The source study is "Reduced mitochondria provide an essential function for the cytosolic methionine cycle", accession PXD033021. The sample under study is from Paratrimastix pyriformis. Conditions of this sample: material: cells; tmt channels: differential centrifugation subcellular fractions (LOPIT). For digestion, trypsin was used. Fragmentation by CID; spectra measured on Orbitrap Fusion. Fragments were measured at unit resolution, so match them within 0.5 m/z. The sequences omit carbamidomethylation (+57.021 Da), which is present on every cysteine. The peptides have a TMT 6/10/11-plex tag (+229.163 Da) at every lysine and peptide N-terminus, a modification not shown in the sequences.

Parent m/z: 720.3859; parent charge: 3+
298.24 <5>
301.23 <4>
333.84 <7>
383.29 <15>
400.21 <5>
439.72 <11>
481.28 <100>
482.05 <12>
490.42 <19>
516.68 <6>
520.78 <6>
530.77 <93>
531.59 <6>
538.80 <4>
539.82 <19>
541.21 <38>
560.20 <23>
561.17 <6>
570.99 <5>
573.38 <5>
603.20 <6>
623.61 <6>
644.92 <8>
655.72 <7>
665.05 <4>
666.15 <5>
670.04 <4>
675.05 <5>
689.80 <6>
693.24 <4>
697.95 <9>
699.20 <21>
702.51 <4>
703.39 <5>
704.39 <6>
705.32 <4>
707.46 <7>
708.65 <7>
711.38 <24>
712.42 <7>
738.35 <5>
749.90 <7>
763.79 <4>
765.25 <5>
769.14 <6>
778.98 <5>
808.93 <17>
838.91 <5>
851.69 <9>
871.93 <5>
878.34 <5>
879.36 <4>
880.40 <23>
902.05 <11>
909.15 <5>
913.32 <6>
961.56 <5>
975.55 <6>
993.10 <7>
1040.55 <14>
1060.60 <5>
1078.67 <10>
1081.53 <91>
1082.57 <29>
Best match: VEHAVITVPAYFNDAQR
Est. probability: 99%
Modified residues: only the fixed ones | Formula: C95[13C]4H152N25[15N]O28 | Monoisotopic mass: 2158.1374 Da | Error: -0.7 ppm | Matched intensity: 45% | Cleavages seen: 8 of 16 | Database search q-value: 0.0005 | From protein: Luminal-binding protein 4 (PAPYR_3039, A0ABQ8UTB7) | Protein positions: 270-286 | Precursor neutral mass: 2158.136 Da | Order not fixed by the main ion series: V1-E2, H3-V5, P9-A10, Y11-F12, N13-Q16
Annotated peaks: 530.77 (b8-H2O++); 1081.53 (y9+); 541.21 (y9++); 1082.57 (y9+ iso1); 490.42 (b7++); 539.82 (b8++); 383.29 (b5++); 439.72 (b6++); 1078.67 (b8+); 851.69 (y15++); 697.95 (y12++); 993.10 (b16++); 603.20 (y5+); 913.32 (y7+); 961.56 (b7-H2O+); 778.98 (b12++); 301.23 (a1+)